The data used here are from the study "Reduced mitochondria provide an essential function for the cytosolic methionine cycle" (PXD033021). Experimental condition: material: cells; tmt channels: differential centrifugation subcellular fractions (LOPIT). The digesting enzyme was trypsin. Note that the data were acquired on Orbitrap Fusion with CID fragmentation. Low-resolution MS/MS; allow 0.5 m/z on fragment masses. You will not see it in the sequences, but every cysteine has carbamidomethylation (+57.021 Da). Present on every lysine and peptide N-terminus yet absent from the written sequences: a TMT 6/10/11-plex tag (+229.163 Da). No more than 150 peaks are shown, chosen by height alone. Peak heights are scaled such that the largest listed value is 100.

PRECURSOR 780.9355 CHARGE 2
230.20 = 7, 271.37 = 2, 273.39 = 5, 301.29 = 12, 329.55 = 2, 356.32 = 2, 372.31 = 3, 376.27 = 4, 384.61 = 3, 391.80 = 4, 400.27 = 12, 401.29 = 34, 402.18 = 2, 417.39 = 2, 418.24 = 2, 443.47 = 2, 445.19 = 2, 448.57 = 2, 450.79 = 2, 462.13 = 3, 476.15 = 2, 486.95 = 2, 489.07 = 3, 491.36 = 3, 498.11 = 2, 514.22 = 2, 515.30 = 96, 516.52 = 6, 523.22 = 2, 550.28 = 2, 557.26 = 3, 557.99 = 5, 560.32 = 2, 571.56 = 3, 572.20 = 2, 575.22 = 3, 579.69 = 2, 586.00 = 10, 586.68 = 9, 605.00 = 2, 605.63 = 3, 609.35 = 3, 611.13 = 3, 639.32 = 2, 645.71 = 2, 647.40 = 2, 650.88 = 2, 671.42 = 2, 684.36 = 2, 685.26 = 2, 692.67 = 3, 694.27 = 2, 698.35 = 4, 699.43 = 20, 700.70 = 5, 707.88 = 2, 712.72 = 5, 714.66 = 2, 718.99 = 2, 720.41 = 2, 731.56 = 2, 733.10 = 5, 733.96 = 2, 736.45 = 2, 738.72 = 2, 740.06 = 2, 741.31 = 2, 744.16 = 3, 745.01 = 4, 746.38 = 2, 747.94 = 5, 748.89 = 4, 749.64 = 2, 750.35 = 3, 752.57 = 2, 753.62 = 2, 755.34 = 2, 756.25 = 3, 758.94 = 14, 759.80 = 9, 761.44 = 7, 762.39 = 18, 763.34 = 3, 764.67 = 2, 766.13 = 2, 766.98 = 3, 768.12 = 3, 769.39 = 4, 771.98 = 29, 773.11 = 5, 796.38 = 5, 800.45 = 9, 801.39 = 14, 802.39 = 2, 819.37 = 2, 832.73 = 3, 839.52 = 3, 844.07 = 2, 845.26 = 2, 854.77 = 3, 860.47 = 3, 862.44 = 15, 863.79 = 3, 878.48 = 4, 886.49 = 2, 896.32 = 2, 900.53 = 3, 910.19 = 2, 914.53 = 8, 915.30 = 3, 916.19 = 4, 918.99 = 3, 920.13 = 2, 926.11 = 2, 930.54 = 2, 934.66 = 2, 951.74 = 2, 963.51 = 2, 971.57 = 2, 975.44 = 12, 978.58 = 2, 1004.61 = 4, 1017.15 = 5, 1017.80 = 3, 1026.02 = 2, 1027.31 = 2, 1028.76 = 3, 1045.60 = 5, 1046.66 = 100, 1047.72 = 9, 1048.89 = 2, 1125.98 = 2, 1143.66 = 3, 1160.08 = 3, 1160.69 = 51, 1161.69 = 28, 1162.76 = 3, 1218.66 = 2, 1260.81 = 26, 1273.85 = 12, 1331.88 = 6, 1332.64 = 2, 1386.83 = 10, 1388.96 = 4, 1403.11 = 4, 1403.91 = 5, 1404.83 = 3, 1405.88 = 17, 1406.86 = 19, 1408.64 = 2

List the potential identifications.
1. AVDALTNMDLIR, 0.99

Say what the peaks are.
301.29 → b1+
400.27 → b2+
401.29 → y3+
402.18 → y3+ iso1
515.30 → b3+
647.40 → y5+
671.42 → a5+
699.43 → b5+
761.44 → y6+
771.98 → prec-H2O++
800.45 → b6+
862.44 → y7+
914.53 → b7+
975.44 → y8+
1045.60 → b8+
1046.66 → y9+
1047.72 → y9+ iso1
1160.69 → b9+
1260.81 → y11+
1273.85 → b10+
1386.83 → b11+

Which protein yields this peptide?
U3 small nucleolar RNA-associated protein 21 (PAPYR_10225, A0ABQ8U6E8), residues 1378 to 1389.

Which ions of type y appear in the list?
y3, y5, y6, y7, y8, y9 and y11.

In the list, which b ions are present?
b1, b2, b3, b5, b6, b7, b8, b9, b10 and b11.

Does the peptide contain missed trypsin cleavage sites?
The peptide contains none.